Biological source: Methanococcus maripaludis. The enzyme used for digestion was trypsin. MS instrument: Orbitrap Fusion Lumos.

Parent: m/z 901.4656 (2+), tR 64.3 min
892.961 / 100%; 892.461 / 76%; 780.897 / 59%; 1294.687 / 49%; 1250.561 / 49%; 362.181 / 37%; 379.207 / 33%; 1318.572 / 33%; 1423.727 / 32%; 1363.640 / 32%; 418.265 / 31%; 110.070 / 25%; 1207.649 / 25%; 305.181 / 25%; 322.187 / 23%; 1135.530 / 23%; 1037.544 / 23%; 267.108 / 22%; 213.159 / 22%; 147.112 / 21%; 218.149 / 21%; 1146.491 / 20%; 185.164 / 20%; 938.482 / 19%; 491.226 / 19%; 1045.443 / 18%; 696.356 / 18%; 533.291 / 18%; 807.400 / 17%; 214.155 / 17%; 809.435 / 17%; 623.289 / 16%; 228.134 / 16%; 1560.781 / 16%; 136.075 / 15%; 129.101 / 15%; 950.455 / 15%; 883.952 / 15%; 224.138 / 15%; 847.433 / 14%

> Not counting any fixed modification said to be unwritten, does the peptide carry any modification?
None to report.

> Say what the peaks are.
- imm H, 110.070
- y1-H2O, 129.101
- imm Y, 136.075
- y1, 147.112
- int(LV-CO), 185.164
- int(LV), 213.159
- a2, 214.155
- y2, 218.149
- b2-H2O, 224.138
- int(HE), 267.108
- y3, 305.181
- b3-NH3, 362.181
- b3, 379.207
- y4, 418.265
- b4-NH3, 491.226
- y5, 533.291
- y6, 696.356
- y14^2, 780.897
- y7, 809.435
- b8-NH3, 847.433
- p-H2O^2, 892.461
- p-NH3^2, 892.961
- y8, 938.482
- y9, 1037.544
- y11, 1207.649
- y12, 1294.687
- y13, 1423.727
- y14, 1560.781

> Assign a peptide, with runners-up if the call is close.
QLHESGLVELYDLSAK
Confidence in the match: confident